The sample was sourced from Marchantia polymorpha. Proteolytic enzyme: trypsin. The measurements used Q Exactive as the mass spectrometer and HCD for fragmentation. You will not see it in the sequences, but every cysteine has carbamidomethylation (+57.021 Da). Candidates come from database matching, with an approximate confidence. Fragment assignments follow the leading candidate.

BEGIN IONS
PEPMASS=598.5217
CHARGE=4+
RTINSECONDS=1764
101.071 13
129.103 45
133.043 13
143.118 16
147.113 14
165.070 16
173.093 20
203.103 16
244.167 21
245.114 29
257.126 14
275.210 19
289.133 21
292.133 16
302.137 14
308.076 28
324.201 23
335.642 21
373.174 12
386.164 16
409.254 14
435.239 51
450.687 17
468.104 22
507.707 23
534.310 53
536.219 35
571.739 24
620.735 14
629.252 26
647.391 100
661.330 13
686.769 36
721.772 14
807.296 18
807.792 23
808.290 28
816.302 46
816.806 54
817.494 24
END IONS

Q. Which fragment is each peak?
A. 147.113 is y(1), 275.210 is y(2), 435.239 is y(3), 534.310 is y(4), 647.391 is y(5), 324.201 is y(5)++, 817.494 is y(7), 409.254 is y(7)++, 335.642 is b(5)++, 386.164 is b(6)++, 450.687 is b(7)++, 507.707 is b(8)++, 536.219 is b(9)++, 571.739 is b(10)++, 629.252 is b(11)++, 686.769 is b(12)++, 816.302 is b(15)++, 129.103 is y(1)-H2O, 620.735 is b(11)-NH3++, 721.772 is b(13)-NH3++, 807.296 is b(15)-H2O++, 807.792 is b(15)-NH3++, 133.043 is a(1), 289.133 is internal CK, 373.174 is internal SDGI, 808.290 is b(15)-NH3++ 13C, 816.806 is b(15)++ 13C

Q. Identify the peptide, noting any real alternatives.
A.
1. CTRHDTENGADDSDGILVCKK (99%)

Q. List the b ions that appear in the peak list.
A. b5, b6, b7, b8, b9, b10, b11, b12 and b15.

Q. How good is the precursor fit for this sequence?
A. With a calculated m/z of 598.5220, the error comes to -0.6 ppm.

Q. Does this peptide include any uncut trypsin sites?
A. 2 (after R3 and K20).

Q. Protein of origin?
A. Methyltransferase (AXG93_3791s1070, A0A176WNM5), residues 600 to 620.